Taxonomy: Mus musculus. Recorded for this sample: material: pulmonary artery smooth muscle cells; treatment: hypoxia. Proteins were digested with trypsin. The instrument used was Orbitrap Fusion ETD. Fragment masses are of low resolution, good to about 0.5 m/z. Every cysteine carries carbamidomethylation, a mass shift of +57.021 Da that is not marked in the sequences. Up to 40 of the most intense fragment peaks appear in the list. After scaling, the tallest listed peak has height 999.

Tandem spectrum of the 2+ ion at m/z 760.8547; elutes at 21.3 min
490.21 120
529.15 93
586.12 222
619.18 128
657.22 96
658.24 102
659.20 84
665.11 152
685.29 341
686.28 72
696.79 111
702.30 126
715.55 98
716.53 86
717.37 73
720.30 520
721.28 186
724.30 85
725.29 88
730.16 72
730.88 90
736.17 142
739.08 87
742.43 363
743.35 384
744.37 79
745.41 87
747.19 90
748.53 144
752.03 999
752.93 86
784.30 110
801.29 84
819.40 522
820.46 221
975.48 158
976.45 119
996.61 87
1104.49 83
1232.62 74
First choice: QCQEGVVTESEVR 99%
Mods: only the fixed ones
Molecular formula: C60H101N19O25S
Theoretical neutral mass: 1519.6937 Da
Mass error: +0.8 ppm
Intensity explained: 56%
Bonds covered: 8 of 12
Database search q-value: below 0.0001
Protein match: BMP-binding endothelial regulator protein (Bmper, Q8CJ69)
Location: 132-144
Protein's organism: Mus musculus
Order not fixed by the main ion series: G5-V6, S10-R13
Annotated peaks: y4 = 490.21, b4-NH3 = 529.15, b5-NH3 = 586.12, y5 = 619.18, y12^2+ = 696.79, b6 = 702.30, y6 = 720.30, y6 13C = 721.28, prec-H2O^2+ = 752.03, b7-NH3 = 784.30, b7 = 801.29, y7 = 819.40, y7 13C = 820.46, y9 = 975.48, y9 13C = 976.45, y10 = 1104.49, y11 = 1232.62